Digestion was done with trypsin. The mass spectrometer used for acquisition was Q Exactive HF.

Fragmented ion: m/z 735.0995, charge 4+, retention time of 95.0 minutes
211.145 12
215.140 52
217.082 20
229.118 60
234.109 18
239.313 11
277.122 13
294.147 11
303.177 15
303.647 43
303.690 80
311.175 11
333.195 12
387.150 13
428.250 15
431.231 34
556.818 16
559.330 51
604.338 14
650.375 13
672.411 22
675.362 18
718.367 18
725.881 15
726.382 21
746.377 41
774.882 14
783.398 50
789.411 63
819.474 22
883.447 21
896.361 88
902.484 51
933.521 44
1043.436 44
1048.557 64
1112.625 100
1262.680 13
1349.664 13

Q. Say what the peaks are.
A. y2 +QR at 303.177, y3 +Q at 431.231, y4 +K at 559.330, y5 +I at 672.411, y6 +F at 819.474, y7 +N at 933.521, y8 +D at 1048.557, y10 +TL at 1262.680, y11++ +S at 675.362, y12++ +T at 725.881, y13++ +D at 783.398, y15++ +SI at 883.447, b8 at 896.361, b9 +F at 1043.436, y13-NH3++ at 774.882, internal TL at 215.140, internal DT at 217.082, internal ID at 229.118, y12++ iso1 at 726.382

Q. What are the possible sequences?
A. KFDTSSDDFESIDTSTLDNFIKQQR (confidence 99%)

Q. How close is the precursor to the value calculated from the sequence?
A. The calculated m/z is 735.0992, so the error is +0.4 ppm.

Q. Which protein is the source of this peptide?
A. Mid-cell-anchored protein Z (mapZ, A0AAX1JZV0), residues 64 to 88.

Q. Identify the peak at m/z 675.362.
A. At m/z 675.362: y11++, corresponding to the last 11 residues (STLDNFIKQQR), charge 2+.